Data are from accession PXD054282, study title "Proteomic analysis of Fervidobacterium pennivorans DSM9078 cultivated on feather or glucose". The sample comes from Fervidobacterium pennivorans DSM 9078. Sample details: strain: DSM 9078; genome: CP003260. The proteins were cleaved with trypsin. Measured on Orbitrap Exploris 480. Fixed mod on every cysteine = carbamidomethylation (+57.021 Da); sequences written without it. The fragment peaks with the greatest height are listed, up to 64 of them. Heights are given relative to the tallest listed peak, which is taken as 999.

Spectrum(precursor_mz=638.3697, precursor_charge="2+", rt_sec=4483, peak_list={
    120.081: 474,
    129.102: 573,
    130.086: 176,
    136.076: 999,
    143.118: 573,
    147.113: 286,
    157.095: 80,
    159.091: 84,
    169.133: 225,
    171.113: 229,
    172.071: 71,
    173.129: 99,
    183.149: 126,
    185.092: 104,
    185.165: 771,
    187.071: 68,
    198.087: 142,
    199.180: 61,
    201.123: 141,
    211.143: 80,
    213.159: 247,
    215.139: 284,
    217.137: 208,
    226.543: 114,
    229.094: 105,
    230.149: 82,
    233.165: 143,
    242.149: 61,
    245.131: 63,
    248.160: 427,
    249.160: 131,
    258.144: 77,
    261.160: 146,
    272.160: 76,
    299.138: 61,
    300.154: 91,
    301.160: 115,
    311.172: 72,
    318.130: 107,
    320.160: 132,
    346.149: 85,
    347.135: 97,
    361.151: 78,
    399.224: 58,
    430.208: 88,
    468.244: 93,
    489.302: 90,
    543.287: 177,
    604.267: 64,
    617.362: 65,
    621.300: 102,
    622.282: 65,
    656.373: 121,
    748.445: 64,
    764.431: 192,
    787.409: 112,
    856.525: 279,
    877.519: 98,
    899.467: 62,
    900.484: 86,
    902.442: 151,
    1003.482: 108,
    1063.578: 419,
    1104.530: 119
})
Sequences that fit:
* LVGEIFQTLQK	0.99
Mods: none; Molecular formula: C59H98N14O17; Monoisotopic mass: 1274.7234 Da; Matched intensity: 33%; Bond coverage: 6 of 10; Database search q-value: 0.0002; Protein: Methyl-accepting chemotaxis protein (Ferpe_0433, H9UAN0); Residues: 197-207; Taxon: Fervidobacterium pennivorans; Measured neutral mass: 1274.725 Da; Residues the ladder does not order: L1-V2, G3-E4, T8-Q10
What each peak is: 147.11 y1; 489.30 y4; 617.36 y5; 764.43 y6; 877.52 y7; 1063.58 y9; 213.16 b2; 399.22 b4; 129.10 y1-H2O; 130.09 y1-NH3; 258.14 y2-NH3; 185.17 a2; 300.15 internal-GEI; 120.08 F immonium